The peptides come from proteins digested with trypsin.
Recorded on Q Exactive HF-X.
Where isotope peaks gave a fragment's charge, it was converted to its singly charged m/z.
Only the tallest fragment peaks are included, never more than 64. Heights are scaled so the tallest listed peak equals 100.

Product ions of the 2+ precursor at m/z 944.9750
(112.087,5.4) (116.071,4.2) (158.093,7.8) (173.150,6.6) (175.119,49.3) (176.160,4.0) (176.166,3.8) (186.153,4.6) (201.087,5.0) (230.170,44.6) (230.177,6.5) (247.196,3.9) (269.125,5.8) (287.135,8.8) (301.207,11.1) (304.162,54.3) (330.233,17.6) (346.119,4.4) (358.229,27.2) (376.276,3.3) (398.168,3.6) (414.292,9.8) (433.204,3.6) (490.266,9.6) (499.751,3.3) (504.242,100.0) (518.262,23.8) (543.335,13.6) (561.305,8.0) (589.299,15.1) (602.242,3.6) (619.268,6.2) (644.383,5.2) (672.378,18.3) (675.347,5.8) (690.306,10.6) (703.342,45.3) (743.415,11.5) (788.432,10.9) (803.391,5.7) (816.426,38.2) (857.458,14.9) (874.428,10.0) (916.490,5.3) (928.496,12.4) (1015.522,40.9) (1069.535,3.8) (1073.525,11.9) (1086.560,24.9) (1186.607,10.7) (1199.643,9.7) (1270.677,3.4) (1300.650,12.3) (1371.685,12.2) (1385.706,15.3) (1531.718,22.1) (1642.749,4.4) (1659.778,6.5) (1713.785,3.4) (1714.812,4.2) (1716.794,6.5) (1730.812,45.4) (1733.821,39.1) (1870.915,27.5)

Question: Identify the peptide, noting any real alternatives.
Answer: [TMT6plex]-QC[Carbamidomethyl]ANLQAAIADAEQ[Deamidated]R
Probability correct: 99%
Other contenders: none

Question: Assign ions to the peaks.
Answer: 112.087 = immonium R-NH3 | 158.093 = y1-NH3 | 175.119 = y1 | 201.087 = internal AE | 230.170 = intact tag | 287.135 = y2-NH3 | 304.162 = y2 | 330.233 = a1 | 346.119 = internal C[Carbamidomethyl]AN | 358.229 = b1 | 433.204 = y3 | 490.266 = a2 | 504.242 = y4 | 518.262 = b2 | 561.305 = a3 | 589.299 = b3 | 602.242 = y5-NH3 | 619.268 = y5 | 675.347 = a4 | 690.306 = y6 | 703.342 = b4 | 788.432 = a5 | 803.391 = y7 | 816.426 = b5 | 874.428 = y8 | 1015.522 = b7 | 1069.535 = b8-NH3 | 1073.525 = y10 | 1086.560 = b8 | 1186.607 = y11 | 1199.643 = b9 | 1270.677 = b10 | 1300.650 = y12 | 1371.685 = y13 | 1385.706 = b11 | 1531.718 = y14

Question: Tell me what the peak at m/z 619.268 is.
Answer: m/z 619.268 is assigned as y5, that is, the last 5 residues (DAEQR), charge 1+.

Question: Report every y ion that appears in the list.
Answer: y1, y2, y3, y4, y5, y6, y7, y8, y10, y11, y12, y13 and y14.